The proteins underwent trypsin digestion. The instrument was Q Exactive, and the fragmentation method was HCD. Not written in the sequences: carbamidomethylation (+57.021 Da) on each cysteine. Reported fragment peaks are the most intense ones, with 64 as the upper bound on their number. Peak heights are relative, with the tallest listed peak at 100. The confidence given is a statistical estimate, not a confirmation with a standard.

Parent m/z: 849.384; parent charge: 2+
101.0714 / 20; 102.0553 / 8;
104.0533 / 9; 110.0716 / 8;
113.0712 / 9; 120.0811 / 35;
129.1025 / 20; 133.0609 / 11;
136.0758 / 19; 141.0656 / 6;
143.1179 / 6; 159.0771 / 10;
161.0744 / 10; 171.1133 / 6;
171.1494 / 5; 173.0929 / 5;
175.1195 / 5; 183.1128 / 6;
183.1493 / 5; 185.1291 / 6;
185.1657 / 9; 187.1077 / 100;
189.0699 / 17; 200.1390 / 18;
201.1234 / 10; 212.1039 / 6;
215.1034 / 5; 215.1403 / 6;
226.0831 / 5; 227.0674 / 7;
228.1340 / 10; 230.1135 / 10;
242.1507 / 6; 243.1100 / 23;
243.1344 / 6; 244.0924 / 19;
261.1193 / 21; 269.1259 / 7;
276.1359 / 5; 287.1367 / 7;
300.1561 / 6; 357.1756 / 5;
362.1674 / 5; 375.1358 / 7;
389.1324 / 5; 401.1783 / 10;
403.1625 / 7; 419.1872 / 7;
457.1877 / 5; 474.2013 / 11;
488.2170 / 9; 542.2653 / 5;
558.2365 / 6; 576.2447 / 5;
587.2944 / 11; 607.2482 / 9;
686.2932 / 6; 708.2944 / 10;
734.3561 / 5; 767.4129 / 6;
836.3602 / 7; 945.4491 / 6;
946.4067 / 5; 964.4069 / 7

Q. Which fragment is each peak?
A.
| m/z | ion |
|---|---|
| 120.0811 | imm F |
| 243.1100 | y2-18 |
| 261.1193 | y2 |
| 101.0714 | imm Q |
| 244.0924 | y2-17 |
| 189.0699 | b2 |
| 587.2944 | b6 |
| 133.0609 | y1 |
| 474.2013 | b5 |
| 230.1135 | int GAT |
| 401.1783 | y4-18 |
| 161.0744 | a2 |
| 708.2944 | y7 |
| 607.2482 | y6 |
| 104.0533 | imm M |
| 836.3602 | y9 |
| 964.4069 | y10 |
| 419.1872 | y4 |
| 269.1259 | int GTQ-18 |
| 287.1367 | int GTQ |
| 403.1625 | b4 |
| 300.1561 | int DAL |
| 212.1039 | int GAT-18 |
| 362.1674 | y3 |
| 734.3561 | b7 |
| 946.4067 | y10-18 |

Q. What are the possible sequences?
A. GMVDALFQGATGMGTQN
P(correct): 99%

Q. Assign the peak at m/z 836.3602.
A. Assignment for m/z 836.3602: y9, i.e. the last 9 residues (GATGMGTQN), charge 1+.